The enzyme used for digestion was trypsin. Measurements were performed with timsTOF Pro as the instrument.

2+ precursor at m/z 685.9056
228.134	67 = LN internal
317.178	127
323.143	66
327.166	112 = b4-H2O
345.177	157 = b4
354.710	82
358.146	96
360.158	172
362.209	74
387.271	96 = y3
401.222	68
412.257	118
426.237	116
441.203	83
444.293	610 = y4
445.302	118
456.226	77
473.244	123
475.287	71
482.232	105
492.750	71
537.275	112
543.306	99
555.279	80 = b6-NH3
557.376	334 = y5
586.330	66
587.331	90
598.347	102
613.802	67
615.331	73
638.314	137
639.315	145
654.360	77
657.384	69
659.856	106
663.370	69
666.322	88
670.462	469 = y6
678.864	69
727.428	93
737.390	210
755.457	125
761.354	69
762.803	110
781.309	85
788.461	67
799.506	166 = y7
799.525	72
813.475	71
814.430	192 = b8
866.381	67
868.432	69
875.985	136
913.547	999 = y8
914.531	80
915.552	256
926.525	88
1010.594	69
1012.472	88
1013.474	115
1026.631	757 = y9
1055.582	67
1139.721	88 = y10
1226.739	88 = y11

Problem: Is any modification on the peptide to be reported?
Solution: No, none.

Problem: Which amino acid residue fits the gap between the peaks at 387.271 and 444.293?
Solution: Peak-to-peak difference 57.022; matches glycine (G), residue mass 57.021.

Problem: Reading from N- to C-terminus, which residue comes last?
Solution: R, that is, arginine.

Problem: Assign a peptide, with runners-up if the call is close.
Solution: {"SGSILNELIGLVR": "near certain, 99%"}